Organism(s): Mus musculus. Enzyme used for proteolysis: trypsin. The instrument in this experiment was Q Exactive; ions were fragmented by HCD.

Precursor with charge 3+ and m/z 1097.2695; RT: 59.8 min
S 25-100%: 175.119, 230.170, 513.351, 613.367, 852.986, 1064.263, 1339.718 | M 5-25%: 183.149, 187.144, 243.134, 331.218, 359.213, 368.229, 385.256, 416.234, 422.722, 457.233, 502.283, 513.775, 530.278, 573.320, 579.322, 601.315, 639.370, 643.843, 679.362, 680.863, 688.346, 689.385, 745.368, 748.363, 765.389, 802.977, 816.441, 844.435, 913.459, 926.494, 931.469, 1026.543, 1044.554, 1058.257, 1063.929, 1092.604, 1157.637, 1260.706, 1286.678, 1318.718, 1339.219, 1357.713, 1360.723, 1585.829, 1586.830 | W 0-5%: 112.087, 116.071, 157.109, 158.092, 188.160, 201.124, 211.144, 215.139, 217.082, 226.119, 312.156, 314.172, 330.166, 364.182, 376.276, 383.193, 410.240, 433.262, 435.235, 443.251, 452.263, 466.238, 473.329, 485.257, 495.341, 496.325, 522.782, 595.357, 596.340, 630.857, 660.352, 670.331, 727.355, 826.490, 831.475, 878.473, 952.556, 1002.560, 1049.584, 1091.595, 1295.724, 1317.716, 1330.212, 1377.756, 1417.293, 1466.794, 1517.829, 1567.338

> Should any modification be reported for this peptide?
Yes. Modification list: a TMT 6/10/11-plex tag on the N-terminus and succinylation on K25.

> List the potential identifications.
1. [TMT6plex]-EGNASGVSLLEALDTILPPTRPTDK[Succinyl]PLR | 0.90

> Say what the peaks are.
613.367: y4
175.119: y1
1339.718: b12-H2O
230.170: tag ion
852.986: y14++
844.435: b7
530.278: b3
745.368: b6
359.213: b1
601.315: b4
931.469: b8
1044.554: b9
385.256: y3
688.346: b5
331.218: a1
1339.219: b24++
913.459: b8-H2O
573.320: a4
689.385: y11++
1586.830: b14 isotope
816.441: a7
1157.637: b10
1360.723: y11-NH3
1286.678: b11
416.234: b2
243.134: int. LE
1585.829: b14
502.283: a3
368.229: y3-NH3
183.149: int. LP-CO
1026.543: b9-H2O
926.494: y7
1357.713: b12
680.863: y11-NH3++
187.144: int. TI-CO
211.144: int. LP
314.172: int. LEA
1091.595: parent-NH3+++
215.139: int. TI
660.352: a5
595.357: y4-H2O
443.251: int. SLLE
158.092: y1-NH3
596.340: y4-NH3
452.263: int. PPTR
312.156: int. LDT-H2O
1002.560: y17++
112.087: R-NH3 immonium
157.109: y1-H2O
330.166: int. LDT
1377.756: y11
217.082: int. DT
1330.212: b24-H2O++
201.124: int. SL
727.355: b6-H2O
670.331: b5-H2O